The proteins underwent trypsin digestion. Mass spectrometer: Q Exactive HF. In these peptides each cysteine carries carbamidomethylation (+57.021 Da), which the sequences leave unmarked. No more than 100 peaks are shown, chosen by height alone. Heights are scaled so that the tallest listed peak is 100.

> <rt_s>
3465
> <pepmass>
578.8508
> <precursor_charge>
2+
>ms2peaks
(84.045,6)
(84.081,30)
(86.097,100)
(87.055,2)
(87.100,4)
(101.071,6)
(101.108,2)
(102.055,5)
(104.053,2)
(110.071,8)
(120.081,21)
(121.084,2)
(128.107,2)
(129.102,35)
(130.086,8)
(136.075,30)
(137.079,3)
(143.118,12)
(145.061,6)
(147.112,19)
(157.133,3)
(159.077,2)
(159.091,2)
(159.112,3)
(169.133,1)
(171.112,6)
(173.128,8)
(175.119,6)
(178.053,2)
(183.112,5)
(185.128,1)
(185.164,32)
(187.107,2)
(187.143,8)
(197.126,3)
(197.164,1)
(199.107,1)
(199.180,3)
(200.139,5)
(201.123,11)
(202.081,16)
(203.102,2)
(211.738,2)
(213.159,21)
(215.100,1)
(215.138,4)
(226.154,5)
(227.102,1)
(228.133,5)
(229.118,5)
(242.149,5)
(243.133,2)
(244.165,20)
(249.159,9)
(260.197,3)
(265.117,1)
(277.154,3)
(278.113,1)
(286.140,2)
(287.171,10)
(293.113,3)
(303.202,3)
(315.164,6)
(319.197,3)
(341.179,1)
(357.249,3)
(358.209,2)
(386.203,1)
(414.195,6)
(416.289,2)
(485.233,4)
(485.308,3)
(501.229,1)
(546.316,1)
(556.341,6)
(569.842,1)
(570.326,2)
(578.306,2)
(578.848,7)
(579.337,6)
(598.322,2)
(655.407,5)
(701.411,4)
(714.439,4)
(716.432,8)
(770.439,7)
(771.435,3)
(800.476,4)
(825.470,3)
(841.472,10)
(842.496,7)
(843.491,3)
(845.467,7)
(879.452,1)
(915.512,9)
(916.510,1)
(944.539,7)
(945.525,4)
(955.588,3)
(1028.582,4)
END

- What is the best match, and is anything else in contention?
  KLDVGDIIGVK (99%)

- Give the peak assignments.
  84.081 → K-NH3 immonium
86.097 → L/I immonium
87.100 → L/I immonium M+1
101.108 → a1
129.102 → y1-H2O
130.086 → y1-NH3
147.112 → y1
286.140 → int GDI
303.202 → y3
416.289 → y4
569.842 → prec-H2O++
570.326 → prec-NH3++
578.848 → prec++
701.411 → y7
800.476 → y8
915.512 → y9
916.510 → y9 M+1
1028.582 → y10

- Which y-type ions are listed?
  y1, y3, y4, y7, y8, y9 and y10.

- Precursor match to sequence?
  That is an error of +0.6 ppm, since the calculated m/z is 578.8504.